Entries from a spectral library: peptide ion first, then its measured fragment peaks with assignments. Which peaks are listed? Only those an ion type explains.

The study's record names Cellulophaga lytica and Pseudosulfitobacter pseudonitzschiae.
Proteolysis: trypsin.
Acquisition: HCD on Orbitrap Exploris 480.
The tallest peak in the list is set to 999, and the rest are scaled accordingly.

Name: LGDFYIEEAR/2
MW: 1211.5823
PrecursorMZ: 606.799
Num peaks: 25
120.081 359 imm(F)
136.076 191 imm(Y)
143.118 90 a2
171.113 159 b2
175.119 93 y1
235.108 146 int. DF-CO
246.156 172 y2
263.104 48 int. DF
283.145 83 int. FY-CO
286.140 528 b3
311.138 70 int. FY
320.125 101 int. GDF
375.199 141 y3
405.214 200 a4
433.210 46 b4
483.184 45 int. GDFY
504.241 494 y4
568.277 61 a5
596.273 59 b5
597.798 40 p-H2O^2
617.326 921 y5
780.390 999 y6
927.459 433 y7
1042.484 351 y8
1099.506 741 y9
ID confidence: very high, 99%

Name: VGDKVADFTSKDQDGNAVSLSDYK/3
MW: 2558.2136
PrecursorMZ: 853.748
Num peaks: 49
129.102 999 a2
130.087 95 y1-NH3
136.076 139 imm(Y)
147.113 257 y1
216.134 113 int. SK
244.129 216 a3
272.124 92 b3
301.151 121 int. GDK
310.176 893 y2
382.209 106 b4-H2O
400.220 503 b4
425.204 147 y3
481.277 249 b5-H2O
499.288 677 b5
512.236 373 y4
570.325 277 b6
625.321 161 y5
632.316 253 b12^2
685.352 302 b7
696.345 104 b13^2
712.353 718 y6
753.859 303 b14^2
763.370 104 y21^3
770.369 114 y14^2
801.719 76 y22^3
811.421 379 y7
813.886 172 y15^2
820.728 124 y23^3
832.421 172 b8
839.396 138 b16^2
848.076 462 p-NH3^3
864.412 186 y16^2
874.916 145 b17^2
882.459 260 y8
924.445 146 b18^2
933.465 162 b9
937.944 268 y17^2
995.457 288 y18^2
1020.496 121 b10
1021.965 100 y19-H2O^2
1022.469 158 y19-NH3^2
1030.978 861 y19^2
1053.523 474 y10
1080.518 415 y20^2
1125.536 245 b22^2
1168.549 278 y11
1279.579 115 y12-NH3
1296.619 125 y12
1411.634 261 y13
ID confidence: very high, 99%